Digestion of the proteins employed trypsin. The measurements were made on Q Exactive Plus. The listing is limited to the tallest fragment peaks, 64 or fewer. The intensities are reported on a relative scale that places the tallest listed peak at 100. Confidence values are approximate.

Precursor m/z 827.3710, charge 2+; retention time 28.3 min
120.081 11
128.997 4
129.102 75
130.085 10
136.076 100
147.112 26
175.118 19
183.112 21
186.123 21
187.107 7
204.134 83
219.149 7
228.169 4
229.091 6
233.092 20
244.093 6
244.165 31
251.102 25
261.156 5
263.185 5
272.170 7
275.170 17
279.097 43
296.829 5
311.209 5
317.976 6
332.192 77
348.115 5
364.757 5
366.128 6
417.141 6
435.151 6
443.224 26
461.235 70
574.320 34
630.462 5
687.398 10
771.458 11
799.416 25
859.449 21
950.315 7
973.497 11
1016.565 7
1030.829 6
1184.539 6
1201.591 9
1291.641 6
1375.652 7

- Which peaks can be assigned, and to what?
  147.112 -> y1; 204.134 -> y2; 275.170 -> y3; 332.192 -> y4; 461.235 -> y5; 574.320 -> y6; 687.398 -> y7; 859.449 -> y8; 973.497 -> y9; 1201.591 -> y11; 1375.652 -> y13; 279.097 -> b2; 366.128 -> b3; 129.102 -> y1-18; 130.085 -> y1-17; 186.123 -> y2-18; 187.107 -> y2-17; 443.224 -> y5-18; 1184.539 -> y11-17; 348.115 -> b3-18; 435.151 -> b4-18; 950.315 -> b8-17; 251.102 -> a2; 229.091 -> internal-NN; 136.076 -> Imm-Y

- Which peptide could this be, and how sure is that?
    YDSSNNND(+57.02)LIEGAGK (prob. 90%)

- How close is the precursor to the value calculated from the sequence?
  Referenced to the computed m/z of 827.3712, the error is -0.2 ppm.

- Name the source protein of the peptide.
  Solute carrier protein 4 family (ptSLC4-1, L8B0B5), residues 17 to 31 (shared; other genes: 1).

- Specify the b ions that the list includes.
  b2 and b3.